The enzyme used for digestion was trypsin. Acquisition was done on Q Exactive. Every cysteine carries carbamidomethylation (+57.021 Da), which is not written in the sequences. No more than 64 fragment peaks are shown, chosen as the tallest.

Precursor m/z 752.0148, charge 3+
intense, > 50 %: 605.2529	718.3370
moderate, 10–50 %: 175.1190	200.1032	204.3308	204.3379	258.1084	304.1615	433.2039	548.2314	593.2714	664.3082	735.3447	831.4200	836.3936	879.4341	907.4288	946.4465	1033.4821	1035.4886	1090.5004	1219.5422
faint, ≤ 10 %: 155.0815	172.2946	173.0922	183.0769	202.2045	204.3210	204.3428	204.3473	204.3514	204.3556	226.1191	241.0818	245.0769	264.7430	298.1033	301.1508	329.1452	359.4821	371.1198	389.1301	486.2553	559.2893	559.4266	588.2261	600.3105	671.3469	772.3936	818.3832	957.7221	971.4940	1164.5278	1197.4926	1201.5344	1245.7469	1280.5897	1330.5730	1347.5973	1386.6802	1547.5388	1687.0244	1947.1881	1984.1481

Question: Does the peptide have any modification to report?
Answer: Yes, modified as follows: oxidation on M5.

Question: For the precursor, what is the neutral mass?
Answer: 2253.023 Da, where the mass equals 3 times (m/z − 1.00728).

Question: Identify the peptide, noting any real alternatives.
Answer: RTSTM[Oxidation]AATAQEGSDLLGDEER
Match probability: 0.99

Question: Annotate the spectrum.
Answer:
* 155.08 = int AT-H2O
* 173.09 = int AT
* 175.12 = y1+
* 200.10 = int AQ
* 245.08 = int DE
* 258.11 = int QE
* 301.15 = int TAQ
* 304.16 = y2+
* 329.15 = int AQE
* 389.13 = int EGSD
* 433.20 = y3+
* 548.23 = y4+
* 588.23 = y5-NH3+
* 593.27 = b5+
* 600.31 = b6-CH4SO+
* 605.25 = y5+
* 664.31 = b6+
* 671.35 = b7-CH4SO+
* 718.34 = y6+
* 735.34 = b7+
* 772.39 = b8-CH4SO+
* 818.38 = b8-H2O+
* 831.42 = y7+
* 836.39 = b8+
* 879.43 = a9+
* 907.43 = b9+
* 946.45 = y8+
* 971.49 = b10-CH4SO+
* 1033.48 = y9+
* 1035.49 = b10+
* 1090.50 = y10+
* 1164.53 = b11+
* 1201.53 = y11-H2O+
* 1219.54 = y11+
* 1330.57 = y12-NH3+
* 1347.60 = y12+